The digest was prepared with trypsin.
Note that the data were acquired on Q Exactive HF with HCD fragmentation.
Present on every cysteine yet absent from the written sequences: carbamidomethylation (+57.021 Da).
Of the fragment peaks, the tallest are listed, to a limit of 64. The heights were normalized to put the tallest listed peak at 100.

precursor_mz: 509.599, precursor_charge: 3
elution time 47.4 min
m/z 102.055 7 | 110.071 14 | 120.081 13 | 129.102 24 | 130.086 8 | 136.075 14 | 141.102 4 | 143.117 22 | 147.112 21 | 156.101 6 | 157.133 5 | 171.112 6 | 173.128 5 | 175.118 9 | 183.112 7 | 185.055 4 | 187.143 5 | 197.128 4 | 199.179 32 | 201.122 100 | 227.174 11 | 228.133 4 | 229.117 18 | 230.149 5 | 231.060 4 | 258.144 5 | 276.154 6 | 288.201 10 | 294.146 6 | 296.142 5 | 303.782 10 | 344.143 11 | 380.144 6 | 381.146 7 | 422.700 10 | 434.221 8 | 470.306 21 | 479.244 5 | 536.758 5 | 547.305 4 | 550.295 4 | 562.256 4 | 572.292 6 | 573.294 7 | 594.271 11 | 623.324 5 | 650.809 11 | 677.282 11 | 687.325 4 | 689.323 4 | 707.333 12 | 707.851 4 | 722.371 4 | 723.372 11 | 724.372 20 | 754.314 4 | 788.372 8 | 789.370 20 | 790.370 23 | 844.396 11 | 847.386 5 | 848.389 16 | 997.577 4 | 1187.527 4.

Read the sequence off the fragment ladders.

The neutral mass is 1525.775 Da for the 3+ precursor at m/z 509.599.

y series | from C-terminus | start H2O + H+ (19.018):
y1 147.112: +128.094 = K
y2 276.154: +129.042 = E
y4 434.221: +158.067 = a gap that fits A + S, or G + T (order open)
y5 547.305: +113.084 = L/I
y6 707.333: +160.028 = C(+57.02)
y7 844.396: +137.063 = H
y? 1187.527: +343.131 = a gap that this step does not resolve
Remaining mass between the last y ion and MH+: 339.26 = a gap that this step does not resolve

Reading, N- to C-terminus: <339.26><343.131>HCL<158.067>EK (unresolved stretches are given as masses). Mass does not tell L from I, so L stands for either.

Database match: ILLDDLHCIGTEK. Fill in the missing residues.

ILL weighs 339.252, for the gap of 339.26.
DDL weighs 343.138, for the gap of 343.131.
GT weighs 158.069, for the gap of 158.067.
Whole peptide: calculated 1525.781 Da, measured 1525.775.

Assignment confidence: firm, 99%
Fragment ions: 199.179 = a2, 129.102 = y1-H2O, 147.112 = y1, 110.071 = H immonium, 707.333 = y6, 650.809 = y11^2, 344.143 = int LDD, 844.396 = y7, 227.174 = b2, 594.271 = y10^2, 422.700 = y7^2, 130.086 = y1-NH3, 434.221 = y4, 102.055 = E immonium, 276.154 = y2, 258.144 = y2-H2O, 536.758 = y9^2, 479.244 = y8^2, 1187.527 = y10, 547.305 = y5, 689.323 = y6-H2O